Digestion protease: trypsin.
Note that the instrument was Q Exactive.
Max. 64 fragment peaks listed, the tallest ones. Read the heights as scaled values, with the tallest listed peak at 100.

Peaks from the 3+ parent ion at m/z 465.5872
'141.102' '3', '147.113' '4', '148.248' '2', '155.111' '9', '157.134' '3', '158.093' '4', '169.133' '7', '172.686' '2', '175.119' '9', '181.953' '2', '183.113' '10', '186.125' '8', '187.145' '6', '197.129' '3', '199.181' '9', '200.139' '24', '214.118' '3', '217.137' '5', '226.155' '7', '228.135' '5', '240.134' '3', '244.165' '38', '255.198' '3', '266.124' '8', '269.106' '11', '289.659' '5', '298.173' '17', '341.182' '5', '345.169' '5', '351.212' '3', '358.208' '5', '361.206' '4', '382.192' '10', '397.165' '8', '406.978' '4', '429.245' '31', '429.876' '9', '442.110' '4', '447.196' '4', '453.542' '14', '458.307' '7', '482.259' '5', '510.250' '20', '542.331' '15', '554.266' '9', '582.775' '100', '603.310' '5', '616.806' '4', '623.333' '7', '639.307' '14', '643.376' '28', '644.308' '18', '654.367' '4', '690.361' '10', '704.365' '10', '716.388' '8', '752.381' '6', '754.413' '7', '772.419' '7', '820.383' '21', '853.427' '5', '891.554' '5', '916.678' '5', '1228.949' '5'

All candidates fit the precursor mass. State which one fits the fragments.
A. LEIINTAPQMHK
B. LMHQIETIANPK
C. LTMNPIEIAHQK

The peptide is LMHQIETIANPK (B). The counts of b and y ions that match are 1 for A, 12 for B and 1 for C.

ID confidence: 99%
Fragment matches:
m/z 244.165: y2
m/z 429.245: y4
m/z 643.376: y6
m/z 510.250: b4
m/z 542.331: y5
m/z 382.192: b3
m/z 397.165: internal-MHQ
m/z 754.413: y7-H2O
m/z 772.419: y7
m/z 226.155: y2-H2O
m/z 623.333: b5
m/z 752.381: b6
m/z 358.208: y3
m/z 217.137: a2
m/z 341.182: y3-NH3
m/z 853.427: b7
m/z 147.113: y1